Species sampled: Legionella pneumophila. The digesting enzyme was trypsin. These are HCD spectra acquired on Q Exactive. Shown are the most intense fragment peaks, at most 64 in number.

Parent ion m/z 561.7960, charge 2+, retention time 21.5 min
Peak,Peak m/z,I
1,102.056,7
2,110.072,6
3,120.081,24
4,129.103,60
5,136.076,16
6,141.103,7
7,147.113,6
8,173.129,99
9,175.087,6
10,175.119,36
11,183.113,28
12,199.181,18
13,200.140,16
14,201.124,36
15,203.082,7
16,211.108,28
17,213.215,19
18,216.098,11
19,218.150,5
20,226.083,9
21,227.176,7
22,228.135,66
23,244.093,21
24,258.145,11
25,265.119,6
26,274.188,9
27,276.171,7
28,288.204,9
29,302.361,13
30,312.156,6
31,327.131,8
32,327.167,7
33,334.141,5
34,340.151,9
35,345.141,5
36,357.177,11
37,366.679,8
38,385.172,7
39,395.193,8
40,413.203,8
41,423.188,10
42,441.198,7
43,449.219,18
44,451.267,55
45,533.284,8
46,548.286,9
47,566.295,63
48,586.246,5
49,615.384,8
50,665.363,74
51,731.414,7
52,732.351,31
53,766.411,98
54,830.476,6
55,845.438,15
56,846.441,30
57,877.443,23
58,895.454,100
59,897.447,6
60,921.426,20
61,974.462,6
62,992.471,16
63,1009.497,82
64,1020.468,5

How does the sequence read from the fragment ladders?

Charge 2+ and m/z 561.7960 put the neutral mass of the precursor at 1121.577 Da.

From a start of water plus a proton (19.018), the y ions read from the C-terminal end:
y1 175.119: +156.101 = R
y2 288.204: +113.085 = L/I
y3 451.267: +163.063 = Y
y4 566.295: +115.028 = D
y5 665.363: +99.068 = V
y6 766.411: +101.048 = T
y7 895.454: +129.043 = E
y8 1009.497: +114.043 = N
MH+ - last y ion: 113.09 = L/I

b ions in order from the N-terminus, measured from a proton (1.007):
b2 228.135: +227.128 = perhaps A + R, or L/I + N, or Q + V (order unknown)
b3 357.177: +129.042 = E

The peptide assignment is INETVDYIR, for which the calculated mass is 1121.572 Da. These steps cannot tell L from I.

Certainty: high
Peak identities: y7 (895.454) | TV-CO internal (173.129) | y6 (766.411) | y8 (1009.497) | y5 (665.363) | b2 (228.135) | y4 (566.295) | y3 (451.267) | y1 (175.119) | TV internal (201.124) | b2-NH3 (211.108) | TV-H2O internal (183.113) | y7-H2O (877.443) | NE internal (244.093) | y8-NH3 (992.471) | Y immonium (136.076) | a2 (200.140) | b3 (357.177) | NE-CO internal (216.098) | y2 (288.204) | b3-NH3 (340.151) | NE-H2O internal (226.083) | y4-H2O (548.286) | NET-H2O internal (327.131) | b4-NH3 (441.198) | E immonium (102.056) | NET internal (345.141)